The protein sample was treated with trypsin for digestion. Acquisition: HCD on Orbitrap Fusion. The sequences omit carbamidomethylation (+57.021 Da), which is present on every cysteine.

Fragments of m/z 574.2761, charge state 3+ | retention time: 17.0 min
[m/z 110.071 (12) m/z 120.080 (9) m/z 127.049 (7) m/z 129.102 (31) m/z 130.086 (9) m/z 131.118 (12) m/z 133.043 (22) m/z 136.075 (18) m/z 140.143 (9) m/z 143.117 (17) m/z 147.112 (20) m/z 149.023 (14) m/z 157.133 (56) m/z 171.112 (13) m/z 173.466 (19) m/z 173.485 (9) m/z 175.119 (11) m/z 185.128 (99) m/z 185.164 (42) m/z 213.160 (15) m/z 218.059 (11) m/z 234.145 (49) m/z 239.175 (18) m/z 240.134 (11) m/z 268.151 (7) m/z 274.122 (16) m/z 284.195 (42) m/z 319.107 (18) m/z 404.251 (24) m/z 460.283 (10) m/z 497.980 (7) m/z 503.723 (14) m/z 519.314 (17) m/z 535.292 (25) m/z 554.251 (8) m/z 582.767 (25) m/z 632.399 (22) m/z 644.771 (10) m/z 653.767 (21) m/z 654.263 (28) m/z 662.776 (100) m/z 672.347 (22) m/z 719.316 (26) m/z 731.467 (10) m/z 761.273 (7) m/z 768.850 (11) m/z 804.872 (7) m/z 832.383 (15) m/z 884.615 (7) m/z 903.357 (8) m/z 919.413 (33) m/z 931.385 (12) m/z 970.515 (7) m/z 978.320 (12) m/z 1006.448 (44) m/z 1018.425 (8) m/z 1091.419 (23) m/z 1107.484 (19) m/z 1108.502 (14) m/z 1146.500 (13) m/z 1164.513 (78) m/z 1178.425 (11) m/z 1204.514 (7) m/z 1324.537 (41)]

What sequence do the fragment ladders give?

Given a precursor m/z of 574.2761 and a charge of 3+, the neutral mass equals 1719.806 Da.

y series, reading in from the C-terminus, initial value water plus a proton (19.018):
y1 147.112: +128.094 = K
y2 234.145: +87.033 = S
y4 404.251: +170.106 = a gap that fits A + V, or G + L/I (order open)
y5 535.292: +131.041 = M
y6 672.347: +137.055 = H
y7 832.383: +160.036 = C(+57.02)
y8 919.413: +87.030 = S
y9 1006.448: +87.035 = S
y10 1107.484: +101.036 = T
y11 1164.513: +57.029 = G
y12 1324.537: +160.024 = C(+57.02)
How far from the last y ion to MH+? 396.28 = a stretch that the mass alone does not identify

b ladder (N-terminus first), start = proton (1.007):
b2 185.128: +184.121 = a gap that fits A + L/I (order open)
b3 284.195: +99.067 = V

b 284.195 plus y 1324.537 differs from the neutral mass plus two protons by 113.09 = L/I

What the steps support is {184.121}VLCGTSSCHM{170.106}SK; they leave the rest open. L is written for L/I.

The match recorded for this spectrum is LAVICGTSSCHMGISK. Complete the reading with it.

184.121: LA, 184.121 by calculation
170.106: GI, 170.106 by calculation
The peptide's calculated mass is 1719.811 Da.

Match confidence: 99%
Peak labels:
110.071: immonium H
129.102: y1-18
130.086: y1-17
133.043: immonium C(cam)
143.117: int. AV-28
147.112: y1
157.133: a2
171.112: int. AV
185.128: b2
185.164: int. VI-28
213.160: int. VI
218.059: int. CG
234.145: y2
268.151: y5^2+
274.122: int. IC
284.195: b3
319.107: int. CGT
404.251: y4
503.723: y9^2+
535.292: y5
554.251: y10^2+
582.767: y11^2+
653.767: y12-18^2+
654.263: y12-17^2+
662.776: y12^2+
672.347: y6
719.316: y13^2+
768.850: y14^2+
832.383: y7
919.413: y8
1006.448: y9
1107.484: y10
1146.500: y11-18
1164.513: y11
1324.537: y12